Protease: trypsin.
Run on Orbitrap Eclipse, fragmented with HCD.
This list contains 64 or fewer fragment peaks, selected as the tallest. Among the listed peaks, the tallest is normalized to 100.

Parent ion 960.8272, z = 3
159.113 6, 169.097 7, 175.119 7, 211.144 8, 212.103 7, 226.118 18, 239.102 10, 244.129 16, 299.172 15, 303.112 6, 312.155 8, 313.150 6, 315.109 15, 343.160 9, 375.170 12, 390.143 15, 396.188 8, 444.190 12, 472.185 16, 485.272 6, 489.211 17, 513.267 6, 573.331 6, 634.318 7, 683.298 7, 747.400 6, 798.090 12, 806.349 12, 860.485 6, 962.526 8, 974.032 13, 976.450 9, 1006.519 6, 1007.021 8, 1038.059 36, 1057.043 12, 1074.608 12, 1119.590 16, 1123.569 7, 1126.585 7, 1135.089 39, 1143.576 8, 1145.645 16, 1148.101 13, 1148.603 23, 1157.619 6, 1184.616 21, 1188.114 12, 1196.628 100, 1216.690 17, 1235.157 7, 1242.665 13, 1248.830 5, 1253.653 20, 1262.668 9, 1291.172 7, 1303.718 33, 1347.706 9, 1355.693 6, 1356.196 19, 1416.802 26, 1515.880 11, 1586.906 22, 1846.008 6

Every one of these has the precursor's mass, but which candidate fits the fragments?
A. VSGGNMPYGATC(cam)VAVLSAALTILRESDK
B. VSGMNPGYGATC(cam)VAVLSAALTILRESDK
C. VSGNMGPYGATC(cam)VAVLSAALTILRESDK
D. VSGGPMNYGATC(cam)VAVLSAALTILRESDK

VSGMNPGYGATC(cam)VAVLSAALTILRESDK (B). b and y ions that find a matching peak: 18 for A, 22 for B, 20 for C and 18 for D.

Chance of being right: 0.99
Fragment assignments:
159.113 a2
169.097 b2-H2O
212.103 int NP
226.118 b3-H2O
244.129 b3
303.112 int GMN
375.170 b4
390.143 int SGMN
472.185 b5-NH3
489.211 b5
573.331 y10 2+
634.318 y5
747.400 y6
806.349 b8
860.485 y7
974.032 y18 2+
1038.059 y20 2+
1074.608 y9
1119.590 y21 2+
1145.645 y10
1148.101 y22 2+
1148.603 y22 2+ isotope
1188.114 y23-NH3 2+
1196.628 y23 2+
1216.690 y11
1253.653 y24 2+
1303.718 y12
1416.802 y13
1515.880 y14
1586.906 y15
1846.008 y17